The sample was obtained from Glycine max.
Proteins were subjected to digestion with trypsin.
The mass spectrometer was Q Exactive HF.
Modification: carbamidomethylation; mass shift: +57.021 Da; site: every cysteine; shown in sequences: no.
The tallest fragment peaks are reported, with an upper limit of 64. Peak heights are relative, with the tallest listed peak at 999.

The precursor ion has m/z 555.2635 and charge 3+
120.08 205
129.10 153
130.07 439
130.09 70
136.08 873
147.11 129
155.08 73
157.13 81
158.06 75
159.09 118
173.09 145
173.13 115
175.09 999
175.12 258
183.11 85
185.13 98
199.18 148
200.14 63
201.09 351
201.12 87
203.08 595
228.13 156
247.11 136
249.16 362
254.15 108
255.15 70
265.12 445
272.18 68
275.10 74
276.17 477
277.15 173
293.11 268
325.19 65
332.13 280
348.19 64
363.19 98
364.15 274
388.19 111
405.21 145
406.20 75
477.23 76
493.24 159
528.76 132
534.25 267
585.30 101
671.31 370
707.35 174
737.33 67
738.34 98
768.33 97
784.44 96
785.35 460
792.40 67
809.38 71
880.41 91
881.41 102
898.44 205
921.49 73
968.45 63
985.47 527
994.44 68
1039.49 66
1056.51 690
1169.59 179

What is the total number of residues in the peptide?
The peptide is 14 residues long.

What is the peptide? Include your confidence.
MAEYLASLNHEETR (confident, 99%)

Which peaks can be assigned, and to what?
175.12 y1, 276.17 y2, 405.21 y3, 534.25 y4, 671.31 y5, 785.35 y6, 898.44 y7, 985.47 y8, 493.24 y8 2+, 1056.51 y9, 528.76 y9 2+, 1169.59 y10, 585.30 y10 2+, 203.08 b2, 332.13 b3, 768.33 y6-NH3, 881.41 y7-NH3, 1039.49 y9-NH3, 175.09 a2, 157.13 internal LA-CO, 173.09 internal AE-CO, 173.13 internal SL-CO, 183.11 internal SL-H2O, 185.13 internal LA, 200.14 internal LN-CO, 201.09 internal AE, 201.12 internal SL, 228.13 internal LN, 249.16 internal YL-CO, 265.12 internal EY-CO, 275.10 internal EY-H2O, 277.15 internal YL, 293.11 internal EY, 348.19 internal YLA, 364.15 internal AEY, 477.23 internal AEYL, 136.08 immonium Y

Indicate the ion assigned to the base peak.
Ion a2 is the peak at m/z 175.09: the first 2 residues (MA), charge 1+, minus CO.

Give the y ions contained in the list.
y1, y2, y3, y4, y5, y6, y7, y8, y9 and y10.

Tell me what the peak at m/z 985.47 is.
Ion y8 is the peak at m/z 985.47: the last 8 residues (SLNHEETR), charge 1+.